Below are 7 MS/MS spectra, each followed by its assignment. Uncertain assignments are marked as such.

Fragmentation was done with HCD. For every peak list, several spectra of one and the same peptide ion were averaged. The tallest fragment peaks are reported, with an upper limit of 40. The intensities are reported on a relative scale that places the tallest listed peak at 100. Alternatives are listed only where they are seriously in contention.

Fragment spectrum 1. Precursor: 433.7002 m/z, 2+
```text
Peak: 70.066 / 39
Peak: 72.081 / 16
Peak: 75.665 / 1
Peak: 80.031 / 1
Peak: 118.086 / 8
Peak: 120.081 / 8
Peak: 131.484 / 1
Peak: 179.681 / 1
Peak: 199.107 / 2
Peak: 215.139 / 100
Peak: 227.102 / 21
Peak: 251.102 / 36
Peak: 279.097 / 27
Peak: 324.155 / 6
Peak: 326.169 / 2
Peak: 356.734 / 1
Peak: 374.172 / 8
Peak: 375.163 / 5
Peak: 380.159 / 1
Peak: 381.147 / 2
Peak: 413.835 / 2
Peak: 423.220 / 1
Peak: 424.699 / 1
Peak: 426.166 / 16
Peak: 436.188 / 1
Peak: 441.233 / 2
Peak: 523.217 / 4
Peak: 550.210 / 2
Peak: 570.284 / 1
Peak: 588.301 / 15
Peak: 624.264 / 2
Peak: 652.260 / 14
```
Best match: DYFPEPV 0.99
Matched intensity: 94%
Assignments:
```text
Peak: 70.066 / 39 imm(P)
Peak: 72.081 / 16 imm(V)
Peak: 75.665 / 1 none
Peak: 80.031 / 1 none
Peak: 118.086 / 8 y(1)+
Peak: 120.081 / 8 imm(F)
Peak: 131.484 / 1 none
Peak: 179.681 / 1 none
Peak: 199.107 / 2 internal PE-CO
Peak: 215.139 / 100 y(2)+
Peak: 227.102 / 21 internal PE
Peak: 251.102 / 36 a(2)+
Peak: 279.097 / 27 b(2)+
Peak: 324.155 / 6 internal PEP
Peak: 326.169 / 2 y(3)-H2O+
Peak: 356.734 / 1 none
Peak: 374.172 / 8 internal FPE
Peak: 375.163 / 5 none
Peak: 380.159 / 1 none
Peak: 381.147 / 2 none
Peak: 413.835 / 2 none
Peak: 423.220 / 1 y(4)-H2O+
Peak: 424.699 / 1 parent-H2O++
Peak: 426.166 / 16 b(3)+
Peak: 436.188 / 1 none
Peak: 441.233 / 2 y(4)+
Peak: 523.217 / 4 b(4)+
Peak: 550.210 / 2 none
Peak: 570.284 / 1 none
Peak: 588.301 / 15 y(5)+
Peak: 624.264 / 2 a(5)+
Peak: 652.260 / 14 b(5)+
```

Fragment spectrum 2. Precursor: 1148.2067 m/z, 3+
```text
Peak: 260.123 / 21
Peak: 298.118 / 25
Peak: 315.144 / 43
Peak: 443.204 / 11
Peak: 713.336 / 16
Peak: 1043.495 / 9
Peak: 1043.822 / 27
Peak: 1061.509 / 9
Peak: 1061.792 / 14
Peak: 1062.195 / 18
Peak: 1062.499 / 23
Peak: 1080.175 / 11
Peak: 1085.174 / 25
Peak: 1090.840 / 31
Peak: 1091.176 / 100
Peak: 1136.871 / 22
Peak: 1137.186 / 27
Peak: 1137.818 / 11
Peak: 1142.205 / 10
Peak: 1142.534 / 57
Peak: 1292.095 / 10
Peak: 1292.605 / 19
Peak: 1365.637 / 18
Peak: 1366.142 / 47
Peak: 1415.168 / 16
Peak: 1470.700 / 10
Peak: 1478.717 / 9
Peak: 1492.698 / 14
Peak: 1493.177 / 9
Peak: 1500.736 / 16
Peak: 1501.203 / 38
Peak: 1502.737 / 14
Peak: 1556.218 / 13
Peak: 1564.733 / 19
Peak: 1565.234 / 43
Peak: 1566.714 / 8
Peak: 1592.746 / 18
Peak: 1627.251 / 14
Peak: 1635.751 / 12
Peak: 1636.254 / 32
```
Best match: WQQGNVFSC[Carbamidomethyl]SVMHEALHNHYTQKSLSLSPG 0.60
Assignments:
```text
Peak: 260.123 / 21 y(3)+
Peak: 298.118 / 25 b(2)-NH3+
Peak: 315.144 / 43 b(2)+
Peak: 443.204 / 11 b(3)+
Peak: 713.336 / 16 b(6)+
Peak: 1043.495 / 9 y(28)+++
Peak: 1043.822 / 27 y(28)+++ M+1
Peak: 1061.509 / 9 none
Peak: 1061.792 / 14 none
Peak: 1062.195 / 18 none
Peak: 1062.499 / 23 none
Peak: 1080.175 / 11 none
Peak: 1085.174 / 25 none
Peak: 1090.840 / 31 none
Peak: 1091.176 / 100 none
Peak: 1136.871 / 22 none
Peak: 1137.186 / 27 none
Peak: 1137.818 / 11 none
Peak: 1142.205 / 10 parent-H2O+++
Peak: 1142.534 / 57 parent-NH3+++
Peak: 1292.095 / 10 y(23)++
Peak: 1292.605 / 19 y(23)++ M+1
Peak: 1365.637 / 18 y(24)++
Peak: 1366.142 / 47 y(24)++ M+1
Peak: 1415.168 / 16 y(25)++
Peak: 1470.700 / 10 none
Peak: 1478.717 / 9 none
Peak: 1492.698 / 14 none
Peak: 1493.177 / 9 none
Peak: 1500.736 / 16 none
Peak: 1501.203 / 38 none
Peak: 1502.737 / 14 none
Peak: 1556.218 / 13 y(28)-NH3++
Peak: 1564.733 / 19 y(28)++
Peak: 1565.234 / 43 y(28)++ M+1
Peak: 1566.714 / 8 none
Peak: 1592.746 / 18 none
Peak: 1627.251 / 14 b(28)-NH3++
Peak: 1635.751 / 12 b(28)++
Peak: 1636.254 / 32 b(28)++ M+1
```

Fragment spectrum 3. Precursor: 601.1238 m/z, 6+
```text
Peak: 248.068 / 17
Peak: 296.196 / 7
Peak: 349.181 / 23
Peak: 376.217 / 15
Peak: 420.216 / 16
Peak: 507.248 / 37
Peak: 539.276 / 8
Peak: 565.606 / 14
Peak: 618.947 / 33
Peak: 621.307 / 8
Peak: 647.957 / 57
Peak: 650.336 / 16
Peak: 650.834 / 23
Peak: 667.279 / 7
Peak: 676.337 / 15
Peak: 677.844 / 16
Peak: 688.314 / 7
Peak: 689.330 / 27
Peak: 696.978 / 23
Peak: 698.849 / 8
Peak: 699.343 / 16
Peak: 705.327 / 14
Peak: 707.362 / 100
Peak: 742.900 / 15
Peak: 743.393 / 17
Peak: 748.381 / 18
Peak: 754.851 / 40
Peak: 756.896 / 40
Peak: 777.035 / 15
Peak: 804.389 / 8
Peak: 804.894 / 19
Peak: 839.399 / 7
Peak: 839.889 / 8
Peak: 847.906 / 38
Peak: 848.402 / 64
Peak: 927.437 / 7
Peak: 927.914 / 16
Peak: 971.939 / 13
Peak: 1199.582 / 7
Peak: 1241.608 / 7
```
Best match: LTVDKSRWQQGNVFSC[Carbamidomethyl]SVMHEALHN[Deamidated]HYTQK 0.50; else LTVDKSRWQQ[Deamidated]GNVFSC[Carbamidomethyl]SVMHEALHNHYTQK 0.10; else LTVDKSRWQ[Deamidated]QGNVFSC[Carbamidomethyl]SVMHEALHNHYTQK 0.10; else LTVDKSRWQQGN[Deamidated]VFSC[Carbamidomethyl]SVMHEALHNHYTQK 0.10
The site of the modification is ambiguous.
Assignments, taking the likeliest candidate:
```text
Peak: 248.068 / 17 internal SC[Carbamidomethyl]
Peak: 296.196 / 7 b(3)-H2O+
Peak: 349.181 / 23 none
Peak: 376.217 / 15 y(3)+
Peak: 420.216 / 16 none
Peak: 507.248 / 37 none
Peak: 539.276 / 8 y(4)+
Peak: 565.606 / 14 none
Peak: 618.947 / 33 none
Peak: 621.307 / 8 y(10)++
Peak: 647.957 / 57 none
Peak: 650.336 / 16 b(11)++
Peak: 650.834 / 23 b(11)++ M+1
Peak: 667.279 / 7 none
Peak: 676.337 / 15 y(5)+
Peak: 677.844 / 16 none
Peak: 688.314 / 7 none
Peak: 689.330 / 27 none
Peak: 696.978 / 23 none
Peak: 698.849 / 8 b(12)-NH3++
Peak: 699.343 / 16 none
Peak: 705.327 / 14 none
Peak: 707.362 / 100 b(12)++
Peak: 742.900 / 15 none
Peak: 743.393 / 17 none
Peak: 748.381 / 18 b(13)-NH3++
Peak: 754.851 / 40 none
Peak: 756.896 / 40 b(13)++
Peak: 777.035 / 15 none
Peak: 804.389 / 8 none
Peak: 804.894 / 19 y(13)++
Peak: 839.399 / 7 y(14)-H2O++
Peak: 839.889 / 8 y(14)-NH3++
Peak: 847.906 / 38 none
Peak: 848.402 / 64 y(14)++
Peak: 927.437 / 7 none
Peak: 927.914 / 16 none
Peak: 971.939 / 13 y(16)++
Peak: 1199.582 / 7 none
Peak: 1241.608 / 7 y(10)+
```

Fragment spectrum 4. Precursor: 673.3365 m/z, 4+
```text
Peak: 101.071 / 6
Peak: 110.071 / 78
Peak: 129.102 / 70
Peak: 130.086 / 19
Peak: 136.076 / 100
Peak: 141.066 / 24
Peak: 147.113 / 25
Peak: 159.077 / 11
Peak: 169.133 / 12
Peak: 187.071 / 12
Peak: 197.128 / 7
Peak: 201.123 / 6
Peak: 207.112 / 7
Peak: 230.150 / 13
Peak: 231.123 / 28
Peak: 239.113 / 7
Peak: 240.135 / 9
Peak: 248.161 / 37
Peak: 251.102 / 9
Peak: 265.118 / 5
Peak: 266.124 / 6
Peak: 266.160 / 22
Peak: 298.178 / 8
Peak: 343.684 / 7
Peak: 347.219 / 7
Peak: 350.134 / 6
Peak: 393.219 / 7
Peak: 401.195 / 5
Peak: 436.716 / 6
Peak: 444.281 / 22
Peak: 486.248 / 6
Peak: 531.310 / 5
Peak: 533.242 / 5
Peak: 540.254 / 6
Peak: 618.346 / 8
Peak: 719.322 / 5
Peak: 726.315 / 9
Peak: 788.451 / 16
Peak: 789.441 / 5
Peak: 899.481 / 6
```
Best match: ADYEKHKVYACEVTHQGLSSPVTK 0.99
Matched intensity: 81%
Assignments:
```text
Peak: 101.071 / 6 imm(Q)
Peak: 110.071 / 78 imm(H)
Peak: 129.102 / 70 y(1)-H2O+
Peak: 130.086 / 19 y(1)-NH3+
Peak: 136.076 / 100 imm(Y)
Peak: 141.066 / 24 none
Peak: 147.113 / 25 y(1)+
Peak: 159.077 / 11 a(2)+
Peak: 169.133 / 12 internal PV-CO
Peak: 187.071 / 12 b(2)+
Peak: 197.128 / 7 internal PV
Peak: 201.123 / 6 internal VT
Peak: 207.112 / 7 none
Peak: 230.150 / 13 y(2)-H2O+
Peak: 231.123 / 28 none
Peak: 239.113 / 7 internal TH
Peak: 240.135 / 9 none
Peak: 248.161 / 37 y(2)+
Peak: 251.102 / 9 none
Peak: 265.118 / 5 none
Peak: 266.124 / 6 internal HQ
Peak: 266.160 / 22 y(5)++
Peak: 298.178 / 8 internal PVT
Peak: 343.684 / 7 none
Peak: 347.219 / 7 none
Peak: 350.134 / 6 b(3)+
Peak: 393.219 / 7 none
Peak: 401.195 / 5 none
Peak: 436.716 / 6 b(7)++
Peak: 444.281 / 22 y(4)+
Peak: 486.248 / 6 b(8)++
Peak: 531.310 / 5 y(5)+
Peak: 533.242 / 5 none
Peak: 540.254 / 6 none
Peak: 618.346 / 8 y(6)+
Peak: 719.322 / 5 b(12)++
Peak: 726.315 / 9 b(6)-H2O+
Peak: 788.451 / 16 y(8)+
Peak: 789.441 / 5 none
Peak: 899.481 / 6 y(9)-NH3+
```

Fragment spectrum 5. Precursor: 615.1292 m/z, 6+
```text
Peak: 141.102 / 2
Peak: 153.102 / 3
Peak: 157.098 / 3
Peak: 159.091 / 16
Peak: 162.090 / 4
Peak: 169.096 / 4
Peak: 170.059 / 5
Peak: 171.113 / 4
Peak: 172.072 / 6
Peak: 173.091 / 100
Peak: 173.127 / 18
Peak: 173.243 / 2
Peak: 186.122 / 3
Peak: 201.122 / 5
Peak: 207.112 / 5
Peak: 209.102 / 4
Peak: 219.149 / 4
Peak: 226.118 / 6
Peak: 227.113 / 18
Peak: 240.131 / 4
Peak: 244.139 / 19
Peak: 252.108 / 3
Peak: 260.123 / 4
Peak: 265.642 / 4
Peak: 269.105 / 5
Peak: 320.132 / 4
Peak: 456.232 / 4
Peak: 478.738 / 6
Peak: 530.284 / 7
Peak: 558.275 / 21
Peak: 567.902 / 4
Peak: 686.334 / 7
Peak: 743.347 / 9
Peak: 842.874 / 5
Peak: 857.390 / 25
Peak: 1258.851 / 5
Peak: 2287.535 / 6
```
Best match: SRWQQGNVFSC[Carbamidomethyl]SVMHEALHNHYTQKSLSLSPG 0.90
Matched intensity: 76%
Assignments:
```text
Peak: 141.102 / 2 none
Peak: 153.102 / 3 none
Peak: 157.098 / 3 none
Peak: 159.091 / 16 imm(W)
Peak: 162.090 / 4 none
Peak: 169.096 / 4 none
Peak: 170.059 / 5 none
Peak: 171.113 / 4 none
Peak: 172.072 / 6 internal GN
Peak: 173.091 / 100 y(2)+
Peak: 173.127 / 18 internal SL-CO
Peak: 173.243 / 2 none
Peak: 186.122 / 3 none
Peak: 201.122 / 5 internal SL
Peak: 207.112 / 5 none
Peak: 209.102 / 4 none
Peak: 219.149 / 4 none
Peak: 226.118 / 6 none
Peak: 227.113 / 18 b(2)-NH3+
Peak: 240.131 / 4 none
Peak: 244.139 / 19 b(2)+
Peak: 252.108 / 3 internal HN
Peak: 260.123 / 4 y(3)+
Peak: 265.642 / 4 none
Peak: 269.105 / 5 internal MH
Peak: 320.132 / 4 none
Peak: 456.232 / 4 none
Peak: 478.738 / 6 b(8)++
Peak: 530.284 / 7 a(4)+
Peak: 558.275 / 21 b(4)+
Peak: 567.902 / 4 none
Peak: 686.334 / 7 b(5)+
Peak: 743.347 / 9 b(6)+
Peak: 842.874 / 5 none
Peak: 857.390 / 25 b(7)+
Peak: 1258.851 / 5 none
Peak: 2287.535 / 6 none
```

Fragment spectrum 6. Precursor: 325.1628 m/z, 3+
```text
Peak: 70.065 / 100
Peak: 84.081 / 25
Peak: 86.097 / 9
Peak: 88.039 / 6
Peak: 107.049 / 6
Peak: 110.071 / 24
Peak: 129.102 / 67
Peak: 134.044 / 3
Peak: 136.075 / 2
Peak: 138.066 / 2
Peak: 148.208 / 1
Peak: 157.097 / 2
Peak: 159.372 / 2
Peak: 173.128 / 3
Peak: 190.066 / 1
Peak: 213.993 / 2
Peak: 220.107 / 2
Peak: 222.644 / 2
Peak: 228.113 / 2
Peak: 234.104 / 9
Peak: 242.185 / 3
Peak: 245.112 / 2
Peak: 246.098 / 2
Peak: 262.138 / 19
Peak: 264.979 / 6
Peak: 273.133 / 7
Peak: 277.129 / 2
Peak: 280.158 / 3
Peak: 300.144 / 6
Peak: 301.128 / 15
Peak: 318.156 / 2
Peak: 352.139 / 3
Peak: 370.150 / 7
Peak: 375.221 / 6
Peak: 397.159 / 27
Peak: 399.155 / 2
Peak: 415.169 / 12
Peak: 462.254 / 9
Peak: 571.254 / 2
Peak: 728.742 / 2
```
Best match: HYNPSLKD 0.99
Matched intensity: 67%
Assignments:
```text
Peak: 70.065 / 100 imm(P)
Peak: 84.081 / 25 imm(K-NH3)
Peak: 86.097 / 9 imm(L/I)
Peak: 88.039 / 6 imm(D)
Peak: 107.049 / 6 none
Peak: 110.071 / 24 imm(H)
Peak: 129.102 / 67 none
Peak: 134.044 / 3 y(1)+
Peak: 136.075 / 2 imm(Y)
Peak: 138.066 / 2 none
Peak: 148.208 / 1 none
Peak: 157.097 / 2 none
Peak: 159.372 / 2 none
Peak: 173.128 / 3 none
Peak: 190.066 / 1 none
Peak: 213.993 / 2 none
Peak: 220.107 / 2 none
Peak: 222.644 / 2 none
Peak: 228.113 / 2 none
Peak: 234.104 / 9 none
Peak: 242.185 / 3 internal LK
Peak: 245.112 / 2 y(2)-NH3+
Peak: 246.098 / 2 none
Peak: 262.138 / 19 y(2)+
Peak: 264.979 / 6 none
Peak: 273.133 / 7 a(2)+
Peak: 277.129 / 2 none
Peak: 280.158 / 3 y(5)++
Peak: 300.144 / 6 none
Peak: 301.128 / 15 b(2)+
Peak: 318.156 / 2 none
Peak: 352.139 / 3 none
Peak: 370.150 / 7 none
Peak: 375.221 / 6 y(3)+
Peak: 397.159 / 27 b(3)-H2O+
Peak: 399.155 / 2 none
Peak: 415.169 / 12 b(3)+
Peak: 462.254 / 9 y(4)+
Peak: 571.254 / 2 none
Peak: 728.742 / 2 none
```

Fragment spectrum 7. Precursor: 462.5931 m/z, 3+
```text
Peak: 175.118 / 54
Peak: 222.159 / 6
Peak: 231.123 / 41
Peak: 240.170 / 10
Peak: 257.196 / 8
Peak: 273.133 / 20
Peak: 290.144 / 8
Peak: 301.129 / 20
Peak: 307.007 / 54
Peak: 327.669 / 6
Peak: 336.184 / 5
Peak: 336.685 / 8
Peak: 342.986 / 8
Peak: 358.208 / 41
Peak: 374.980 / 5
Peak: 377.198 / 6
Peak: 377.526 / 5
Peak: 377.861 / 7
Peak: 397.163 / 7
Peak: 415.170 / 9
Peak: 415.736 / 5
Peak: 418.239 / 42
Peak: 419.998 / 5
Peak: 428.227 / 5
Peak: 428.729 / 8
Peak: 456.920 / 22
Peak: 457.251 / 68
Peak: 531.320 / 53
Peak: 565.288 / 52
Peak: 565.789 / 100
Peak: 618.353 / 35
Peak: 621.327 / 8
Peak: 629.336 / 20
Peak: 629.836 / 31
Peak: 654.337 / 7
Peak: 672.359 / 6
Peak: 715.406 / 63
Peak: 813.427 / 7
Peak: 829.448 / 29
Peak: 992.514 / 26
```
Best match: KKHYNPSLKDR 0.99
Matched intensity: 63%
Assignments:
```text
Peak: 175.118 / 54 y(1)+
Peak: 222.159 / 6 none
Peak: 231.123 / 41 none
Peak: 240.170 / 10 b(2)-NH3+
Peak: 257.196 / 8 b(2)+
Peak: 273.133 / 20 internal HY-CO
Peak: 290.144 / 8 y(2)+
Peak: 301.129 / 20 internal HY
Peak: 307.007 / 54 none
Peak: 327.669 / 6 b(5)-NH3++
Peak: 336.184 / 5 b(5)++
Peak: 336.685 / 8 none
Peak: 342.986 / 8 none
Peak: 358.208 / 41 y(6)++
Peak: 374.980 / 5 none
Peak: 377.198 / 6 y(9)+++
Peak: 377.526 / 5 y(9)+++ M+1
Peak: 377.861 / 7 none
Peak: 397.163 / 7 none
Peak: 415.170 / 9 internal HYN
Peak: 415.736 / 5 none
Peak: 418.239 / 42 y(3)+
Peak: 419.998 / 5 none
Peak: 428.227 / 5 b(7)++
Peak: 428.729 / 8 none
Peak: 456.920 / 22 parent-NH3+++
Peak: 457.251 / 68 none
Peak: 531.320 / 53 y(4)+
Peak: 565.288 / 52 y(9)++
Peak: 565.789 / 100 none
Peak: 618.353 / 35 y(5)+
Peak: 621.327 / 8 none
Peak: 629.336 / 20 y(10)++
Peak: 629.836 / 31 y(10)++ M+1
Peak: 654.337 / 7 b(5)-NH3+
Peak: 672.359 / 6 none
Peak: 715.406 / 63 y(6)+
Peak: 813.427 / 7 none
Peak: 829.448 / 29 y(7)+
Peak: 992.514 / 26 y(8)+
```